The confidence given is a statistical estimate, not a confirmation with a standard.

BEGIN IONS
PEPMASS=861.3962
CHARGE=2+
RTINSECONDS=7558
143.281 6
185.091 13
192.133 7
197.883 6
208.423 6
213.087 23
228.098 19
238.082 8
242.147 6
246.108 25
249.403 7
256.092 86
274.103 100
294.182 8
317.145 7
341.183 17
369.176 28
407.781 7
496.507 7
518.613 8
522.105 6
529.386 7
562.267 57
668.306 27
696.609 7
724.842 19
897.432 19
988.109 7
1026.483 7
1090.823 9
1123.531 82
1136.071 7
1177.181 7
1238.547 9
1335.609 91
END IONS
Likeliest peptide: DGTLPDPESTTNAEFK, 90%
Mods: none
Theoretical neutral mass: 1720.7792 Da
Mass error: -0.8 ppm
Explained intensity: 80%
Cleavages seen: 7 of 15
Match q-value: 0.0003
Measured neutral mass: 1720.778 Da
Order not shown by the fragments: D1-T3, S9-E14, F15-K16
Annotation:
185.091 int(PD-CO)
213.087 int(PD)
246.108 a3
256.092 b3-H2O
274.103 b3
294.182 y2
317.145 int(TTN)
369.176 b4-H2O
562.267 y10²⁺
668.306 y12²⁺
724.842 y13²⁺
897.432 y8
1026.483 y9
1123.531 y10
1238.547 y11
1335.609 y12

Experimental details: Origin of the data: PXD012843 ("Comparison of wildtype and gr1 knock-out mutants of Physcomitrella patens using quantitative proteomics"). This one is from Physcomitrium patens. Conditions of this sample: material: protonema; treatment: high light; time: 1 h; mixed genotypes: wild type background (plastid roGFP2 sensor line) and gr1 knockout. The proteins were cleaved with trypsin. Peptides were fragmented with HCD and the spectra were recorded on Q Exactive.